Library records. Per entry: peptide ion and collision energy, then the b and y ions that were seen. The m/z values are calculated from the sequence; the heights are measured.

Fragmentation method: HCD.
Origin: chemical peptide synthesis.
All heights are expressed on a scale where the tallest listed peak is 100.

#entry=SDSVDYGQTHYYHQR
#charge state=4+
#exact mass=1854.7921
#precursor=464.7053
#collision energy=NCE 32
   peak_mz    rel_int assignment
   175.119         28         y1
   203.066         68         b2
   220.622          3      y3 2+
   256.126         10      y5 3+
   290.098         13         b3
   303.178         20         y2
   383.685          3      y5 2+
   389.167          3         b4
   397.188          5      y9 3+
   440.236         29         y3
   452.215         36      y6 2+
   502.738         29      y7 2+
   595.279        100      y9 2+
   603.300         51         y4
   676.810         57     y10 2+
   734.324         92     y11 2+
   766.363         57         y5
   783.858          4     y12 2+
   903.422         31         y6
  1004.470         22         y7
  1189.550          3         y9
//

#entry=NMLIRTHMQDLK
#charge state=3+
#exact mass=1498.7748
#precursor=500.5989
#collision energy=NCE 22
   peak_mz    rel_int assignment
   147.113          5         y1
   246.091         16         b2
   260.197         57         y2
   359.175          7         b3
   375.224          1         y3
   386.195          1      y6 2+
   433.737          3      b7 2+
   472.259          1         b4
   499.257          3      b8 2+
   503.282          1         y4
   514.769          5      y8 2+
   563.286          1      b9 2+
   571.311         29      y9 2+
   620.800        100     b10 2+
   627.853         94     y10 2+
   628.360         57         b5
   634.323          2         y5
   677.342          5     b11 2+
   693.373          9     y11 2+
   729.408          1         b6
   866.466          1         b7
   872.429          1         y7
//

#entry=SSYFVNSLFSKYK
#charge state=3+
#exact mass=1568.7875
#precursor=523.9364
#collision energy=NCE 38
   peak_mz    rel_int assignment
   147.113         23         y1
   175.071         54         b2
   310.176         62         y2
   336.689          6      y5 2+
   338.135         17         b3
   393.231          1      y6 2+
   436.747          3      y7 2+
   438.271         30         y3
   493.769         10      y8 2+
   525.303         71         y4
   543.303         12      y9 2+
   584.271          5         b5
   616.837         10     y10 2+
   672.372        100         y5
   785.456         29         y6
   872.488         42         y7
   986.531         74         y8
  1085.599         26         y9
  1232.667          6        y10
//

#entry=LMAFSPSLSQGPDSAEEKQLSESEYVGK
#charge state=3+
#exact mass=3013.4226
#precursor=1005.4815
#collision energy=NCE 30
   peak_mz    rel_int assignment
   147.113          6         y1
   204.134         18         y2
   245.132         73         b2
   303.203         14         y3
   316.169         59         b3
   463.237          8         b4
   466.266         16         y4
   550.269          7         b5
   570.283          7     y10 2+
   682.341         15         y6
   811.383         10         y7
   842.407         10     y15 2+
   898.415         19         y8
   948.447         14     y17 2+
   976.958         25     y18 2+
  1011.499         14         y9
  1040.987         11     y19 2+
  1084.503         43     y20 2+
  1139.558         13        y10
  1184.561         11     y22 2+
  1233.088        100     y23 2+
  1276.604         40     y24 2+
  1350.138         11     y25 2+
  1385.656         16     y26 2+
//

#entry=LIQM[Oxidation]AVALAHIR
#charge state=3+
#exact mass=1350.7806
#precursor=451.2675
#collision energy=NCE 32
   peak_mz    rel_int assignment
   175.119         22         y1
   213.135         10      y3 2+
   227.175         15         b2
   248.653          9      y4 2+
   288.203         16         y2
   305.195          8      y5 2+
   340.714         19      y6 2+
   355.234          6         b3
   390.248          8      y7 2+
   425.262         34         y3
   425.767         12      y8 2+
   496.299         65         y4
   502.269          5         b4
   563.313          5     y10 2+
   573.307          7         b5
   609.383         47         y5
   619.856          1     y11 2+
   672.375          3         b6
   680.420        100         y6
   743.412          3         b7
   779.489         28         y7
   850.526         41         y8
   997.561          4         y9
//

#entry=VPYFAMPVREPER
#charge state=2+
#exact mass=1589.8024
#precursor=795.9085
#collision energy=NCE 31
   peak_mz    rel_int assignment
   175.119        100         y1
   197.128         28         b2
   360.192         11         b3
   401.214         90         y3
   507.260         15         b4
   507.263         15      y8 2+
   530.257          9         y4
   542.782         10      y9 2+
   578.297         18         b5
   616.316         16     y10 2+
   697.848         21     y11 2+
   709.338         18         b6
   746.374         91     y12 2+
   882.479         21         y7
  1013.520          9         y8
  1061.560          7         b9
  1084.557         13         y9
  1190.603         48        b10
  1231.625          8        y10
  1394.688          6        y11
  1416.698         46        b12
//

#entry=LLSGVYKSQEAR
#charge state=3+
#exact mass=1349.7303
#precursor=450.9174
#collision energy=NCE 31
   peak_mz    rel_int assignment
   175.119         18         y1
   227.175         19         b2
   246.156         14         y2
   359.696         10      y6 2+
   441.227         31      y7 2+
   490.762          6      y8 2+
   503.257         11         y4
   519.272         20      y9 2+
   553.298          8     b10 2+
   562.788        100     y10 2+
   588.817          4     b11 2+
   590.289         41         y5
   619.330         26     y11 2+
   718.384         27         y6
   881.448         23         y7
//